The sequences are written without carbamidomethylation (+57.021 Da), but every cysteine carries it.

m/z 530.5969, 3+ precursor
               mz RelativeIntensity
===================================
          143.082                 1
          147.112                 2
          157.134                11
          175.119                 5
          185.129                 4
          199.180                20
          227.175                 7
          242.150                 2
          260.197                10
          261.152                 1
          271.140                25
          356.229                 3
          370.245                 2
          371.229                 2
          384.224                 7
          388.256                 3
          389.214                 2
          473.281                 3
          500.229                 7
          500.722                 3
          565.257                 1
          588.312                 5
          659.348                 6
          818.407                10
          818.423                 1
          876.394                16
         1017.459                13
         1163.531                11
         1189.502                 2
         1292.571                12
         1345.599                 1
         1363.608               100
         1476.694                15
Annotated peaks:
* 175.12 = y1 +R
* 389.21 = y3 +VD
* 818.41 = y7
* 1163.53 = y10 +TED
* 1292.57 = y11 +E
* 1363.61 = y12 +A
* 1476.69 = y13 +L
* 227.18 = b2 +LL
* 1345.60 = y12-H2O
* 199.18 = a2
* 157.13 = int(LA-CO)
* 185.13 = int(LA)
Shortlist:
  LLAETEDARSDVDR (confident, 99%)
Theoretical neutral mass: 1588.7693 Da; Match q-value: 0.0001; From protein: Myosin-1 (myo-1, P02567); Location: 1428-1441

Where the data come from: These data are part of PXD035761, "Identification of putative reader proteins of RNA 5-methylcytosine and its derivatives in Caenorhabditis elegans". Source species: Caenorhabditis elegans. Recorded for this sample: material: whole worm lysate, RNA bait pulldown; time: gravid adult; medium: NGM plates with E. coli HB101. Proteolysis: trypsin. What were the spectra measured on? Q Exactive. Processing: isotope clusters collapsed and converted to charge 1; other peaks left as measured.